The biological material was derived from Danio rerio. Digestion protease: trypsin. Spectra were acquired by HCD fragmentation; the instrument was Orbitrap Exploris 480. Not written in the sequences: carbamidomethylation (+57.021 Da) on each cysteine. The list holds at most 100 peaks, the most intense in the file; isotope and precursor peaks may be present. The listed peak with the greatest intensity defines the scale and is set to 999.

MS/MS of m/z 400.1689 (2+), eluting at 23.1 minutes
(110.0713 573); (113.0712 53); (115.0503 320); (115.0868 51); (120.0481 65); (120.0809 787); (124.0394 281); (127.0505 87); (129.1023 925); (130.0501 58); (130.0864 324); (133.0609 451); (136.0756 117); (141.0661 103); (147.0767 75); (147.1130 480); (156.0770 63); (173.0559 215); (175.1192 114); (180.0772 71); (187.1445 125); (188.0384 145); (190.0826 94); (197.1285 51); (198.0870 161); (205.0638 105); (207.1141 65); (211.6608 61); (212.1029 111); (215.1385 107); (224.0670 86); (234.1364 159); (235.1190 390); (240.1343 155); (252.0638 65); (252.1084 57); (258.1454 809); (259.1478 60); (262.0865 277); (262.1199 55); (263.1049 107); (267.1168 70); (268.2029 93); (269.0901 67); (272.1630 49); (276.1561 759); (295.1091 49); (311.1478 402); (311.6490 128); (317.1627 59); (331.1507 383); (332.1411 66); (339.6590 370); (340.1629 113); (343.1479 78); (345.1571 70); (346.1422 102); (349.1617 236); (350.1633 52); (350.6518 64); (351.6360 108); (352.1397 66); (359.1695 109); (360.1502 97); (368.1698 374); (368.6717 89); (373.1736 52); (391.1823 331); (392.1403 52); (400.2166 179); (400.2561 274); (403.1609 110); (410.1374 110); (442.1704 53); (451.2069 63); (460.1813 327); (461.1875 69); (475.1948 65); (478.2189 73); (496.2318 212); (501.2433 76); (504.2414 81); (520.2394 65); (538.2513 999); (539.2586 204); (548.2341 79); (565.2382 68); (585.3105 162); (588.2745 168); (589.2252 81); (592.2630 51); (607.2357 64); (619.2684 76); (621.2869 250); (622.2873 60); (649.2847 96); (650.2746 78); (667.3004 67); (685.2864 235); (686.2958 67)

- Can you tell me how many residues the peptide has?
  Its length is 7 residues.

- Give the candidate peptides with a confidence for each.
  GGM[+15.9949]FDEK
Estimated probability: 0.99

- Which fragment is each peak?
  115.0503 b2, 120.0809 imm(F), 129.1023 y1-H2O, 130.0864 y1-NH3, 147.1130 y1, 198.0870 b3-CH4SO, 258.1454 y2-H2O, 259.1478 y2-H2O iso1, 262.0865 b3, 276.1561 y2, 311.1478 y5-CH4SO²⁺, 311.6490 y5-CH4SO²⁺ iso1, 343.1479 y5²⁺, 345.1571 b4-CH4SO, 368.1698 precursor-CH4SO²⁺, 368.6717 precursor-CH4SO²⁺ iso1, 373.1736 y3-H2O, 391.1823 y3, 410.1374 int(M[+15.9949]FD), 460.1813 b5-CH4SO, 461.1875 b5-CH4SO iso1, 520.2394 y4-H2O, 538.2513 y4, 539.2586 y4 iso1, 589.2252 b6-CH4SO, 621.2869 y5-CH4SO, 622.2873 y5-CH4SO iso1, 685.2864 y5, 686.2958 y5 iso1

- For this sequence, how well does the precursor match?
  The calculated m/z is 400.1682, so the error is +1.8 ppm.

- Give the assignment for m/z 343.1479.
  At m/z 343.1479 the ion is y5²⁺, which denotes the last 5 residues (MFDEK), charge 2+.